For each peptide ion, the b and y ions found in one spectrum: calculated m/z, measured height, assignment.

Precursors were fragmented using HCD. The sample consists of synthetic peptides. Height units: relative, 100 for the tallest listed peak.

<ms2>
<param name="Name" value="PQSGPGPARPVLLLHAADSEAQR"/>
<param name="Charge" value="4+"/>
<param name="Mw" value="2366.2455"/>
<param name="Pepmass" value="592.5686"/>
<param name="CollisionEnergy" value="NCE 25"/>
<mz_array>226.119 313.151 492.728 507.628 531.307 554.986 590.289 593.328 635.867 666.701 685.708 692.409 705.316 714.719 757.405 760.938 776.353 847.390</mz_array>
<intensity_array>7.0 1.0 3.0 6.0 6.0 2.0 3.0 100.0 2.0 2.0 3.0 3.0 2.0 24.0 6.0 1.0 6.0 5.0</intensity_array>
<ann>"b2" "b3" "y9++" "b15+++" "b16+++" "b17+++" "y5" "b18+++" "b13++" "y19+++" "y20+++" "b14++" "y6" "y21+++" "y22+++" "b15++" "y7" "y8"</ann>
</ms2>

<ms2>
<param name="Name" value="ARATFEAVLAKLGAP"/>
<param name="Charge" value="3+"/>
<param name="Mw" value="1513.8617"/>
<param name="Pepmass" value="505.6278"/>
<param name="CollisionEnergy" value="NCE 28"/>
<mz_array>116.071 187.108 335.218 338.674 357.213 374.193 384.753 400.230 423.727 480.269 485.308 547.299 556.345 636.377 664.888 669.429 676.341 700.406 747.378 768.498 839.535 846.447 959.531 1030.568</mz_array>
<intensity_array>42.0 4.0 16.0 7.0 2.0 28.0 4.0 3.0 10.0 3.0 14.0 11.0 60.0 2.0 7.0 60.0 32.0 6.0 100.0 7.0 2.0 55.0 8.0 11.0</intensity_array>
<ann>"y1" "y2" "y7++" "b6++" "y4" "b7++" "y8++" "b4" "b8++" "b9++" "y5" "b5" "y6" "b12++" "b13++" "y7" "b6" "b14++" "b7" "y8" "y9" "b8" "b9" "b10"</ann>
</ms2>

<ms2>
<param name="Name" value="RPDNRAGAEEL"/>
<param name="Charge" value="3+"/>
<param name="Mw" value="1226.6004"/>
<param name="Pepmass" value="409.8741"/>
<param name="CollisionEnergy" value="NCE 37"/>
<mz_array>132.102 254.161 261.145 320.170 355.688 369.188 384.199 390.187 419.718 483.231 484.239 548.760 767.391</mz_array>
<intensity_array>100.0 18.0 5.0 12.0 5.0 50.0 34.0 4.0 78.0 8.0 91.0 19.0 5.0</intensity_array>
<ann>"y1" "b2" "y2" "b5++" "b6++" "b3" "b7++" "y3" "b8++" "b4" "b9++" "b10++" "b7"</ann>
</ms2>

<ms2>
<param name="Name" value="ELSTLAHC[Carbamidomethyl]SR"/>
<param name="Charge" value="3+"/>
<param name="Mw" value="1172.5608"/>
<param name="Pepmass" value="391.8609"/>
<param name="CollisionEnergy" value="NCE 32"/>
<mz_array>175.119 243.134 262.151 280.124 315.642 372.185 422.182 422.708 466.224 559.241 630.278 743.362 844.409</mz_array>
<intensity_array>21.0 3.0 12.0 75.0 52.0 36.0 60.0 21.0 23.0 74.0 100.0 34.0 3.0</intensity_array>
<ann>"y1" "b2" "y2" "y4++" "y5++" "y6++" "y3" "y7++" "y8++" "y4" "y5" "y6" "y7"</ann>
</ms2>

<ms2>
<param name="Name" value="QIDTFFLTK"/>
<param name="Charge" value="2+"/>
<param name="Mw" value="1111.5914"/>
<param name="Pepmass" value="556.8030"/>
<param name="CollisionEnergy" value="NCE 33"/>
<mz_array>147.113 242.150 248.160 328.194 357.177 361.245 508.313 655.381 756.429 871.456 966.493 984.540</mz_array>
<intensity_array>46.3 7.4 76.9 1.1 2.1 43.2 56.8 54.7 37.9 100.0 2.1 10.5</intensity_array>
<ann>"y1" "b2" "y2" "y5++" "b3" "y3" "y4" "y5" "y6" "y7" "b8" "y8"</ann>
</ms2>

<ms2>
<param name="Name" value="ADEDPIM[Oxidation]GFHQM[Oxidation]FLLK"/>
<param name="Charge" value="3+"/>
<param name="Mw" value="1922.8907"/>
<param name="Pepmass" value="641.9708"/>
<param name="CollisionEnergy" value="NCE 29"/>
<mz_array>147.113 187.071 260.197 316.114 373.281 431.141 466.755 520.349 540.289 568.800 642.317 698.859 747.386 795.443 804.899 869.421 926.934 932.502 1079.571 1136.592 1283.628</mz_array>
<intensity_array>13.0 62.0 14.0 14.0 4.0 15.0 2.0 4.0 1.0 9.0 28.0 10.0 100.0 5.0 24.0 13.0 5.0 7.0 1.0 8.0 4.0</intensity_array>
<ann>"y1" "b2" "y2" "b3" "y3" "b4" "y7++" "y4" "y8++" "y9++" "y10++" "y11++" "y12++" "y6" "y13++" "y14++" "y15++" "y7" "y8" "y9" "y10"</ann>
</ms2>

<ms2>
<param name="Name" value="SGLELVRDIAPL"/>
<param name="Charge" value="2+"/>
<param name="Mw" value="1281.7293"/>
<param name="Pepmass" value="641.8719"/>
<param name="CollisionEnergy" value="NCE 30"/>
<mz_array>145.061 229.155 258.145 300.192 387.187 435.738 500.271 684.404 755.441 783.472 870.468 896.556 983.552 1025.599 1054.589</mz_array>
<intensity_array>1.0 100.0 5.0 8.0 3.0 2.0 2.0 5.0 2.0 7.0 7.0 7.0 12.0 7.0 73.0</intensity_array>
<ann>"b2" "y2" "b3" "y3" "b4" "b8++" "b5" "y6" "b7" "y7" "b8" "y8" "b9" "y9" "b10"</ann>
</ms2>

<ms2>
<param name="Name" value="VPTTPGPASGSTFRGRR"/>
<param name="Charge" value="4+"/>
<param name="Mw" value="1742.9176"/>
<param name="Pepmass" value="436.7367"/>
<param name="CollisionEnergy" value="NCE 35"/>
<mz_array>130.085 175.119 197.128 298.176 312.842 341.853 346.209 388.242 396.733 397.883 399.224 416.890 440.249 449.241 468.760 482.924 512.276 547.794 553.298 596.321 624.831 673.358 723.882 774.406 808.420</mz_array>
<intensity_array>9.0 61.0 10.0 3.0 2.0 10.0 1.0 3.0 2.0 35.0 11.0 5.0 6.0 30.0 32.0 4.0 100.0 72.0 28.0 31.0 44.0 33.0 4.0 3.0 1.0</intensity_array>
<ann>"y3+++" "y1" "b2" "b3" "y8+++" "y9+++" "y5++" "y3" "y6++" "y11+++" "b4" "y12+++" "y7++" "y13+++" "y8++" "y14+++" "y9++" "y10++" "b6" "y11++" "y12++" "y13++" "y14++" "y15++" "b9"</ann>
</ms2>

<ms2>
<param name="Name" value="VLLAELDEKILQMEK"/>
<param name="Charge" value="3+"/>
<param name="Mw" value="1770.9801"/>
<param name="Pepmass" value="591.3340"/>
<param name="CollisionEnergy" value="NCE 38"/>
<mz_array>147.113 213.160 276.155 326.244 397.281 407.196 445.262 509.784 535.254 567.297 623.839 648.339 688.361 723.879 761.423 780.421 836.963 889.518 1018.560 1133.587 1246.671 1375.714 1446.751</mz_array>
<intensity_array>39.0 100.0 25.0 7.0 1.0 41.0 4.0 11.0 30.0 15.0 28.0 58.0 23.0 41.0 46.0 25.0 3.0 27.0 25.0 41.0 21.0 10.0 7.0</intensity_array>
<ann>"y1" "b2" "y2" "b3" "b4" "y3" "y7++" "y8++" "y4" "y9++" "y10++" "y5" "y11++" "y12++" "y6" "y13++" "y14++" "y7" "y8" "y9" "y10" "y11" "y12"</ann>
</ms2>

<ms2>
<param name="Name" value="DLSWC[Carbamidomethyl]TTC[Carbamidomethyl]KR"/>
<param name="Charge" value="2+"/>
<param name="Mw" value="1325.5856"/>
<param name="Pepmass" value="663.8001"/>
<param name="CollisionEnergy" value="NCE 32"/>
<mz_array>175.119 229.118 303.214 316.150 413.189 463.245 502.230 506.229 549.745 564.292 606.287 665.340 825.371 1011.450 1098.482</mz_array>
<intensity_array>16.0 34.0 5.0 18.0 17.0 9.0 1.0 31.0 63.0 20.0 12.0 53.0 100.0 35.0 39.0</intensity_array>
<ann>"y1" "b2" "y2" "b3" "y6++" "y3" "b4" "y7++" "y8++" "y4" "y9++" "y5" "y6" "y7" "y8"</ann>
</ms2>

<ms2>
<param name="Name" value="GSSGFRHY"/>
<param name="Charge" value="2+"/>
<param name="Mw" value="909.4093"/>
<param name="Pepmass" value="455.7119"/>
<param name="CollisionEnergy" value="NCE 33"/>
<mz_array>145.061 182.081 311.658 319.140 340.169 365.175 383.685 427.201 475.241 592.284 622.310 679.331 729.343 766.363</mz_array>
<intensity_array>32.0 90.0 4.0 26.0 27.0 12.0 72.0 28.0 20.0 24.0 30.0 89.0 17.0 100.0</intensity_array>
<ann>"b2" "y1" "y4++" "y2" "y5++" "b7++" "y6++" "y7++" "y3" "b6" "y4" "y5" "b7" "y6"</ann>
</ms2>

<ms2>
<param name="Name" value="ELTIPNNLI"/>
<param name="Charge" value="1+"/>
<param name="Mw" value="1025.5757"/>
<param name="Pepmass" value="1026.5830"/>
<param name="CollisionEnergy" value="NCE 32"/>
<mz_array>243.134 344.182 359.229 473.272 570.325 683.409 782.404 895.488</mz_array>
<intensity_array>9.0 22.0 4.0 3.0 100.0 7.0 2.0 1.0</intensity_array>
<ann>"b2" "b3" "y3" "y4" "y5" "y6" "b7" "b8"</ann>
</ms2>

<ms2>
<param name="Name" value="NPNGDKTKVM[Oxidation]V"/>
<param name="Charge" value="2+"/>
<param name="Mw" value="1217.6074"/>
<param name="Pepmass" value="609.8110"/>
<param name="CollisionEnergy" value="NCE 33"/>
<mz_array>212.103 265.122 326.146 364.190 447.242 477.754 492.285 504.263 552.790 593.333 721.428 855.432 893.476 954.500 1007.519</mz_array>
<intensity_array>23.0 42.0 7.0 14.0 6.0 8.0 8.0 19.0 100.0 22.0 16.0 10.0 40.0 13.0 19.0</intensity_array>
<ann>"b2" "y2" "b3" "y3" "y8++" "b9++" "y4" "y9++" "y10++" "y5" "y6" "b8" "y8" "b9" "y9"</ann>
</ms2>